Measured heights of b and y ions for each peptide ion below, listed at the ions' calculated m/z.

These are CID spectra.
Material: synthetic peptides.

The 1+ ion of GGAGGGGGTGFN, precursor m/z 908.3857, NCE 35
414.173	4	b7
438.198	8	y4
471.195	12	b8
495.220	16	y5
552.241	20	y6
572.242	28	b9
609.263	32	y7
629.264	12	b10
666.284	36	y8
723.306	100	y9
776.332	64	b11
794.343	48	y10
851.364	8	y11

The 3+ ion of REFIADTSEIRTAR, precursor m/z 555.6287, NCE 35
175.119	3	y1
286.151	1	b2
309.174	24	b5²⁺
347.204	3	y3
416.735	2	y7²⁺
417.211	2	b7²⁺
433.219	2	b3
460.727	2	b8²⁺
467.259	100	y8²⁺
503.305	2	y4
524.773	7	y9²⁺
525.249	3	b9²⁺
546.303	8	b4
617.341	4	b5
659.841	2	b11²⁺
690.367	7	y12²⁺
710.365	3	b12²⁺
732.367	36	b6
745.432	7	y6
754.889	12	y13²⁺
833.415	1	b7
1049.490	7	b9

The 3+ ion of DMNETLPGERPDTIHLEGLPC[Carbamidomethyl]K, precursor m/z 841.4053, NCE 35
404.196	5	y3
477.247	3	y8²⁺
490.160	2	b4
574.302	4	y5
584.313	4	y10²⁺
591.208	2	b5
703.344	3	y6
704.292	4	b6
768.404	5	y13²⁺
816.428	4	y7
832.925	1	y14²⁺
853.894	2	b15²⁺
861.436	2	y15²⁺
909.962	100	y16²⁺
953.487	3	y8
966.504	19	y17²⁺
974.957	2	b17²⁺
1003.468	3	b18²⁺
1017.028	27	y18²⁺
1060.010	7	b19²⁺
1081.549	10	y19²⁺
1138.571	12	y20²⁺
1143.510	2	b10
1167.619	1	y10
1188.552	2	b21²⁺
1355.590	2	b12
1569.721	1	b14

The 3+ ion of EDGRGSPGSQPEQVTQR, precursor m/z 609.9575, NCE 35
303.178	3	y2
404.225	22	y3
422.183	4	b9²⁺
429.227	100	y7²⁺
486.212	44	b10²⁺
493.257	4	y8²⁺
503.294	12	y4
534.739	3	b11²⁺
536.773	1	y9²⁺
565.283	1	y10²⁺
599.260	9	b12²⁺
602.253	7	b6
631.352	14	y5
663.289	5	b13²⁺
685.837	1	y13²⁺
712.824	10	b14²⁺
756.327	2	b8
760.395	4	y6
763.887	4	y14²⁺
792.398	2	y15²⁺
827.377	4	b16²⁺
843.359	5	b9
857.448	73	y7
971.418	32	b10
985.506	1	y8

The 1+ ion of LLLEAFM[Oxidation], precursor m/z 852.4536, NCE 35
313.122	21	y2
340.259	3	b3
384.159	25	y3
469.302	9	b4
513.201	21	y4
540.339	37	b5
626.285	47	y5
687.408	100	b6
739.370	17	y6

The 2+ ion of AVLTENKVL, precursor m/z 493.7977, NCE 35
171.113	8	b2
231.170	6	y2
284.197	7	b3
352.203	2	y6²⁺
359.265	2	y3
378.716	12	b7²⁺
385.245	6	b4
408.745	26	y7²⁺
428.250	69	b8²⁺
458.279	2	y8²⁺
473.308	10	y4
514.287	3	b5
602.351	9	y5
628.330	2	b6
703.398	24	y6
756.425	34	b7
816.483	25	y7
855.493	100	b8

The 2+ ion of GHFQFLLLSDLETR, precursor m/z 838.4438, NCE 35
276.167	14	y2
342.156	17	b3
405.209	8	y3
470.215	15	b4
518.293	38	y4
617.283	24	b5
633.320	32	y5
667.869	1	y11²⁺
720.352	100	y6
730.367	50	b6
741.404	4	y12²⁺
809.933	3	y13²⁺
833.436	31	y7
843.451	4	b7
946.520	67	y8
956.535	77	b8
1043.567	22	b9
1059.604	47	y9
1158.594	13	b10
1206.673	34	y10
1271.678	10	b11
1334.731	28	y11
1400.721	14	b12
1481.800	42	y12
1501.769	3	b13

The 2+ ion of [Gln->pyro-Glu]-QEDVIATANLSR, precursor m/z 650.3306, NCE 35
241.082	1	b2
262.151	9	y2
356.109	3	b3
375.235	5	y3
455.177	39	b4
472.780	2	y9²⁺
489.278	23	y4
530.293	2	y10²⁺
560.315	47	y5
568.261	72	b5
639.298	26	b6
661.363	39	y6
732.400	100	y7
740.346	28	b7
811.383	5	b8
845.484	39	y8
925.426	2	b9
1038.510	17	b10
1125.542	8	b11

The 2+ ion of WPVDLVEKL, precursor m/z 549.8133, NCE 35
260.197	35	y2
284.139	16	b2
358.713	1	y6²⁺
383.208	25	b3
389.239	31	y3
408.247	3	y7²⁺
456.774	49	y8²⁺
484.266	40	b8²⁺
488.308	63	y4
498.235	15	b4
601.392	28	y5
611.319	7	b5
710.387	19	b6
716.419	67	y6
815.487	61	y7
839.430	48	b7
912.540	100	y8
967.525	20	b8

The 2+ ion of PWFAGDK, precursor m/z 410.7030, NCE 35
147.113	4	y1
284.139	46	b2
319.161	5	y3
390.198	11	y4
431.208	6	b3
502.245	4	b4
537.267	100	y5
559.266	1	b5
674.293	11	b6
723.346	33	y6

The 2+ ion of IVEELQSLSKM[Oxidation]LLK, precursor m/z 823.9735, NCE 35
471.245	50	b4
520.316	25	y4
564.319	12	b10²⁺
584.329	38	b5
588.855	12	y10²⁺
637.837	38	b11²⁺
648.411	25	y5
653.376	50	y11²⁺
694.379	12	b12²⁺
712.388	25	b6
717.897	100	y12²⁺
735.443	88	y6
767.431	38	y13²⁺
799.420	12	b7
848.527	38	y7
912.504	25	b8
935.559	100	y8
999.536	38	b9
1063.618	62	y9
1127.631	12	b10
1176.702	38	y10
1274.666	12	b11
1387.750	25	b12
1434.787	12	y12
1500.834	25	b13

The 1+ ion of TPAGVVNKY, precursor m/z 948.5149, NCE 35
310.176	4	y2
327.166	3	b4
424.219	24	y3
426.235	22	b5
523.287	25	y4
525.303	41	b6
622.356	34	y5
639.346	18	b7
679.377	59	y6
750.414	47	y7
767.441	100	b8
847.467	9	y8

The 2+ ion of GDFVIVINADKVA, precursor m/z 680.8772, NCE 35
317.218	1	y3
419.193	3	b4
432.245	1	y4
503.282	1	y5
532.277	7	b5
586.819	56	b11²⁺
594.853	3	y11²⁺
617.325	5	y6
631.345	22	b6
636.353	100	b12²⁺
652.366	5	y12²⁺
730.409	3	y7
744.429	12	b7
829.478	3	y8
858.472	2	b8
929.509	2	b9
942.562	2	y9
1044.536	4	b10
1172.631	47	b11